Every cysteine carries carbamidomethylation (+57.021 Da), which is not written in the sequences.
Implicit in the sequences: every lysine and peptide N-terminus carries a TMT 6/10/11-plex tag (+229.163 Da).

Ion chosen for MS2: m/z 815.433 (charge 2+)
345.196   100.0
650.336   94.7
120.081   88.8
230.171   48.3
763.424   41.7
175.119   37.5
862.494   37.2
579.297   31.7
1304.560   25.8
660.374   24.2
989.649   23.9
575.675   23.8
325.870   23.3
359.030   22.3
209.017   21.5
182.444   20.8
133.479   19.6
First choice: DYAAIVFFANNR (0.99)
Modifications: only the fixed ones; Formula: C73[13C]4H113N18[15N]O20; Protein: Acidic fibroblast growth factor intracellular-binding protein (FIBP, O43427); Organism: Homo sapiens; Precursor neutral mass: 1628.851 Da; Stretches of unproven order: Y2-A3, F7-N11
Assignments: b1 345.196 | b4 650.336 | imm(F) 120.081 | tag ion 230.171 | b5 763.424 | y1 175.119 | b6 862.494 | b3 579.297

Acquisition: In terms of species, the sample is from Homo sapiens. Digestion protease: trypsin.